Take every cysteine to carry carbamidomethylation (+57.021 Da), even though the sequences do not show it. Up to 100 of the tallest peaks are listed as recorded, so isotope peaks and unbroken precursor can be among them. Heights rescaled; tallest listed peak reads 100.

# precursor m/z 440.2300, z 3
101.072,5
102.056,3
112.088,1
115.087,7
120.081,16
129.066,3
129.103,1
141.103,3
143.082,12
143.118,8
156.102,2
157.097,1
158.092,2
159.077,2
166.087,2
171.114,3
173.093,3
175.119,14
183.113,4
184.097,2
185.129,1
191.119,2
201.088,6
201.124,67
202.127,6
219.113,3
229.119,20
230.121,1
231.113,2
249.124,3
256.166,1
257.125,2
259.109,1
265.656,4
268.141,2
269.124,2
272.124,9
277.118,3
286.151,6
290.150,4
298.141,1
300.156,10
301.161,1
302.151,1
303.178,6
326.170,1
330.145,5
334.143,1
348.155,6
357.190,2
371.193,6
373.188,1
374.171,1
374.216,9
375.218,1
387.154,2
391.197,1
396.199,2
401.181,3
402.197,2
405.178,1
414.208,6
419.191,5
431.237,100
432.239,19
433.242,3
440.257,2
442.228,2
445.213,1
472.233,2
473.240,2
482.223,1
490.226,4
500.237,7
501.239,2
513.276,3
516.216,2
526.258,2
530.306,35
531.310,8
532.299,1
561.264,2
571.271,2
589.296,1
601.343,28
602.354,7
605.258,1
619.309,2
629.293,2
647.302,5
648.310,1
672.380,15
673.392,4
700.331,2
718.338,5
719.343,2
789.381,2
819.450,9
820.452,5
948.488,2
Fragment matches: 175.119 -> y1 +R | 303.178 -> y2 +Q | 374.216 -> y3 +A | 431.237 -> y4 +G | 530.306 -> y5 +V | 265.656 -> y5(2+) | 601.343 -> y6 +A | 672.380 -> y7 +A | 819.450 -> y8 +F | 948.488 -> y9 +E | 229.119 -> b2 +DL | 300.156 -> b3 +A | 371.193 -> b4 +A | 500.237 -> b5 +E | 647.302 -> b6 +F | 718.338 -> b7 +A | 789.381 -> b8 +A | 158.092 -> y1-NH3 | 286.151 -> y2-NH3 | 357.190 -> y3-NH3 | 414.208 -> y4-NH3 | 513.276 -> y5-NH3 | 482.223 -> b5-H2O | 629.293 -> b6-H2O | 700.331 -> b7-H2O | 201.124 -> a2 | 619.309 -> a6 | 115.087 -> internal AA-CO | 129.066 -> internal GA | 129.103 -> internal VG-CO | 143.082 -> internal AA | 143.118 -> internal AV-CO | 157.097 -> internal VG | 171.114 -> internal AV | 173.093 -> internal AE-CO | 185.129 -> internal LA | 191.119 -> internal FA-CO | 201.088 -> internal AE | 219.113 -> internal FA | 249.124 -> internal EF-CO | 256.166 -> internal LAA | 257.125 -> internal GAQ | 259.109 -> internal EF-H2O | 272.124 -> internal AAE | 277.118 -> internal EF | 290.150 -> internal FAA | 330.145 -> internal AEF-H2O | 348.155 -> internal AEF | 419.191 -> internal AAEF | 101.072 -> imm(Q) | 102.056 -> imm(E) | 112.088 -> imm(R-NH3) | 120.081 -> imm(F) | 202.127 -> a2 13C | 230.121 -> b2 13C | 301.161 -> b3 13C | 375.218 -> y3 13C | 432.239 -> y4 13C | 433.242 -> y4 13C2 | 501.239 -> b5 13C | 531.310 -> y5 13C | 648.310 -> b6 13C | 719.343 -> b7 13C | 820.452 -> y8 13C
Likeliest peptide: DLAAEFAAVGAQR
Assignment confidence: confident
Modifications: none; Calculated monoisotopic mass: 1317.6677 Da; Mass error: +0.3 ppm; Share of listed intensity explained: 88%; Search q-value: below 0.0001; Species: Frankia alni

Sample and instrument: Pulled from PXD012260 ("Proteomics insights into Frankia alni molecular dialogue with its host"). The biological material was derived from Frankia alni ACN14a. Sample details: strain: ACN14a. Cleaved with trypsin. The peptides were measured on Q Exactive.